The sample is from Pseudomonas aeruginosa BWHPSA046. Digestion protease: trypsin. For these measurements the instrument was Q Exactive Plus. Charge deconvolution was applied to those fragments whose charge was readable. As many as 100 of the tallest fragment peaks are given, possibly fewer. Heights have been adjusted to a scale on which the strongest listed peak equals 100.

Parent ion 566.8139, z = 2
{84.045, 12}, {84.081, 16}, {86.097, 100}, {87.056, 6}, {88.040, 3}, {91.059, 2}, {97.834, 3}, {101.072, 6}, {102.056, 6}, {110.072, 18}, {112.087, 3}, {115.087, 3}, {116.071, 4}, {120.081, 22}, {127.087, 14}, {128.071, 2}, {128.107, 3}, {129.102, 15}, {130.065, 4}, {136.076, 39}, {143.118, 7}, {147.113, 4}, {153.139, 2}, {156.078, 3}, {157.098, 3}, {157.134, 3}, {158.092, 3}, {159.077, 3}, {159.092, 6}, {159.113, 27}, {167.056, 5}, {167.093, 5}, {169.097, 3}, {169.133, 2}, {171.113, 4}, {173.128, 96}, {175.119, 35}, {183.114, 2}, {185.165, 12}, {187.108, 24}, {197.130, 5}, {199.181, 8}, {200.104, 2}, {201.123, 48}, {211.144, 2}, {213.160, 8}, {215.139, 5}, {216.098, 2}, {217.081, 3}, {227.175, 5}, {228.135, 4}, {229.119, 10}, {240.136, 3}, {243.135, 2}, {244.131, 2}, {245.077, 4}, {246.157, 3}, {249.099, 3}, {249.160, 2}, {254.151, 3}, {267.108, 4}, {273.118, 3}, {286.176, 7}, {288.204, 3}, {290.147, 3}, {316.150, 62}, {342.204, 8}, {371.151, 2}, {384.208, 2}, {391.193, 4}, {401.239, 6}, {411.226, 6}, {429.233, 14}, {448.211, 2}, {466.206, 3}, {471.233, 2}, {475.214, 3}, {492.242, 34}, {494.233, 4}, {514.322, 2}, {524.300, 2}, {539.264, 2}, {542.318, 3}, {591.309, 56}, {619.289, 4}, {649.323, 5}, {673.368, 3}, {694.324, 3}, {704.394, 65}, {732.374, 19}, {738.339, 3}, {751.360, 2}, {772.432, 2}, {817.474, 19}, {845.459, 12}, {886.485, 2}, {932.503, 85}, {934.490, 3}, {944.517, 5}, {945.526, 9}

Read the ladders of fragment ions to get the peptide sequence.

For the precursor at m/z 566.8139 in charge state 2+, the neutral mass is 1131.613 Da.

Beginning at water plus a proton (19.018), read the y ions from the C-terminus:
y1 175.119: +156.101 = R
y2 290.147: +115.028 = D
y3 391.193: +101.046 = T
y4 492.242: +101.049 = T
y5 591.309: +99.067 = V
y6 704.394: +113.085 = L/I
y7 817.474: +113.080 = L/I
y8 932.503: +115.029 = D
Interval from the last y ion to the full peptide (MH+): 200.12 = a gap consistent with L/I + S, or T + V

From a start of one proton (1.007), the b ions read from the N-terminal end:
b2 201.123: +200.116 = a gap consistent with L/I + S, or T + V
b3 316.150: +115.027 = D
b4 429.233: +113.083 = L/I
b5 542.318: +113.085 = L/I

These steps get as far as <gap 200.116>DLLVTTDR, leaving the gaps open. L = Leu or Ile.

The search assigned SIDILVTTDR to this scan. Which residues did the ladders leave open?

Gap 200.116 -> SI (200.116)
Peptide mass: 1131.614 Da (calculated).

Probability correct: 99%
Identified fragments: 86.097 (L/I immonium) | 173.128 (a2) | 932.503 (y8) | 704.394 (y6) | 316.150 (b3) | 591.309 (y5) | 201.123 (b2) | 175.119 (y1) | 492.242 (y4) | 817.474 (y7) | 429.233 (b4) | 185.165 (LV-CO internal) | 229.119 (ID internal) | 342.204 (IDI internal) | 199.181 (IL-CO internal) | 213.160 (LV internal) | 401.239 (a4) | 411.226 (b4-H2O) | 227.175 (IL internal) | 391.193 (y3) | 88.040 (D immonium) | 273.118 (y2-NH3) | 112.087 (R-NH3 immonium) | 542.318 (b5) | 290.147 (y2) | 217.081 (TD internal) | 475.214 (y4-NH3) | 158.092 (y1-NH3) | 514.322 (a5) | 183.114 (b2-H2O)